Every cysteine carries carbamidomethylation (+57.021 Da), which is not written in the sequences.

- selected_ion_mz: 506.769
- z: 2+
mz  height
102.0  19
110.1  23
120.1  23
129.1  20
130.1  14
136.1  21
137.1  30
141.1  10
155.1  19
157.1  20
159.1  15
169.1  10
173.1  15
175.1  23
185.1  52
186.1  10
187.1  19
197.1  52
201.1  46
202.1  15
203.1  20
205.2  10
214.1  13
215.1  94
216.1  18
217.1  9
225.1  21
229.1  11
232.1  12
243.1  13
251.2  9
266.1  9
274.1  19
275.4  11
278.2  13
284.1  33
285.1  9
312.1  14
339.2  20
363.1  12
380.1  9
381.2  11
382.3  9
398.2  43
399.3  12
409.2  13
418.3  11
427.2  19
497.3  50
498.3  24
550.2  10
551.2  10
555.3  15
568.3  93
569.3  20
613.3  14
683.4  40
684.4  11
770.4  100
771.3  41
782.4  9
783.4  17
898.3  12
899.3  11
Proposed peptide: ELSDAVNVR[Label:13C(6)15N(4)] - 0.99
Mods: a heavy SILAC label on R9; Elemental formula: C35[13C]6H71N9[15N]4O16; Monoisotopic mass: 1011.5224 Da; Measured neutral mass: 1011.523 Da; Order taken from the database: E1-L2
Labelled peaks:
a_1: 102.0
y_1: 185.1
a_2: 215.1
b_2-H2O: 225.1
b_2: 243.1
y_2-H2O: 266.1
y_2: 284.1
b_3-H2O: 312.1
y_3-NH3: 381.2
y_3: 398.2
y_3 isotope: 399.3
b_4-H2O: 427.2
y_4: 497.3
y_5: 568.3
y_5 isotope: 569.3
y_6: 683.4
y_6 isotope: 684.4
y_7: 770.4
y_7 isotope: 771.3

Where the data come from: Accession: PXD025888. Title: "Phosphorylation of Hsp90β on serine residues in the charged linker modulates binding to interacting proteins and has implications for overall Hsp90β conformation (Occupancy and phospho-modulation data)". Sample species: Homo sapiens. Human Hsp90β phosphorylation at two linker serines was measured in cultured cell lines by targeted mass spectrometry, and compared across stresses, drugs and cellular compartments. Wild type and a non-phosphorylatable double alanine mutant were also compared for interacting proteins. Analysis was carried out on Orbitrap Fusion. Fragment tolerance: 0.5 m/z.